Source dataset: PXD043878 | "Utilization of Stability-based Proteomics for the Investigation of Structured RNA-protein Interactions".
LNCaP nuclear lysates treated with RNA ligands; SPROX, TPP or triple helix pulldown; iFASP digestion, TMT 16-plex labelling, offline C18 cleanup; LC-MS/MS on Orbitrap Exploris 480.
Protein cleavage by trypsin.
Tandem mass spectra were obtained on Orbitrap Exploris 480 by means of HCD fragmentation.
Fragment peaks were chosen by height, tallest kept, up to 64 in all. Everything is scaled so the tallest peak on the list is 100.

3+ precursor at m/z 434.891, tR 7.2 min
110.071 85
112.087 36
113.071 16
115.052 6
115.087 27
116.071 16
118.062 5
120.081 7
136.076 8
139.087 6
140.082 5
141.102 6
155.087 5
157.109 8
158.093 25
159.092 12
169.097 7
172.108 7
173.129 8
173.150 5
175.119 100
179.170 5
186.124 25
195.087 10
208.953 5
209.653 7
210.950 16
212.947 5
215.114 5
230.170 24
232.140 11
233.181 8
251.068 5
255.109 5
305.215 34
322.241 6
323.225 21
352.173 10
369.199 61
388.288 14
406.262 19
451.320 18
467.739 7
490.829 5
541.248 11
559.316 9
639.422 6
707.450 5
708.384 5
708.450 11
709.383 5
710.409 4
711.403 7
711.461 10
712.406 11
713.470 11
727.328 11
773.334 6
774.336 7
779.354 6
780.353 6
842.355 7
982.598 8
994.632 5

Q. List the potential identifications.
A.
- (+304.21)-RDWGDHGR	0.99

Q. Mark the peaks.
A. 175.12 y1 | 232.14 y2 | 369.20 y3 | 541.25 y5 | 727.33 y6 | 842.36 y7 | 467.74 b5++ | 157.11 y1-H2O | 158.09 y1-NH3 | 215.11 y2-NH3 | 352.17 y3-NH3 | 559.32 b2-NH3 | 195.09 int(HG) | 110.07 imm(H) | 112.09 imm(R-NH3) | 159.09 imm(W) | 305.22 whole tag

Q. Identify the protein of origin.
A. Scaffold attachment factor B1 (SAFB, Q15424), residues 819 to 826.

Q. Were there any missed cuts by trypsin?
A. 1, after R1.

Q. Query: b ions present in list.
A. b5.